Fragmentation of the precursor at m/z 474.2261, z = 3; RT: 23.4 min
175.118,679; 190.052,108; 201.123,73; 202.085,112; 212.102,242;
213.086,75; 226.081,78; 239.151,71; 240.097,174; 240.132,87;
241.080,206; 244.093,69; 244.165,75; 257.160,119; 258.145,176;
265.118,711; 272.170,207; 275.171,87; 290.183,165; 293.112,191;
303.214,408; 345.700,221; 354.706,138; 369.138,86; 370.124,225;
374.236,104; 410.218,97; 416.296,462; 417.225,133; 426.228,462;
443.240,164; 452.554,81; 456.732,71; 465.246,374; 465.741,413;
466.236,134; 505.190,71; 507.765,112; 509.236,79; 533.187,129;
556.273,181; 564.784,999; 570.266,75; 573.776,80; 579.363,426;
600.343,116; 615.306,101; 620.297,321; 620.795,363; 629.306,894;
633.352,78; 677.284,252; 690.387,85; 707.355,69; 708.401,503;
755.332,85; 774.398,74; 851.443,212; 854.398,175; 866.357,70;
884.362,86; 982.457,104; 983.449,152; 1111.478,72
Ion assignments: 257.160 = y2-H2O | 258.145 = y2-NH3 | 265.118 = a2 | 275.171 = y2 | 293.112 = b2 | 374.236 = y3 | 443.240 = y7^2 | 507.765 = y8^2 | 556.273 = y9-NH3^2 | 564.784 = y9^2 | 600.343 = y5 | 620.297 = y10-H2O^2 | 620.795 = y10-NH3^2 | 629.306 = y10^2
Top candidate: YENEERPEVQK
Probability correct: 99%
Other possibilities: none close
Modified residues: none
Error: -4.6 ppm
Share of listed intensity explained: 34%
Protein match: Palmitoyltransferase (Zdhhc15, A0A061HVX4)
Protein's organism: Cricetulus griseus
Residues the ladder does not order: E5-R6, P7-E8, Q10-K11

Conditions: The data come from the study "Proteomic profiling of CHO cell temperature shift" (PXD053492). The sample analysed here came from Cricetulus griseus. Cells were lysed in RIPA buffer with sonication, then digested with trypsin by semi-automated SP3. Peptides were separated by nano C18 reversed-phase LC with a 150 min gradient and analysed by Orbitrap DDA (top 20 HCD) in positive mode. The sample: strain: CHO-K1 (monoclonal antibody producing); material: cells; medium: SFM-II; treatment: 37 °C (no shift). Protein cleavage by trypsin. Measured on Orbitrap Eclipse (HCD).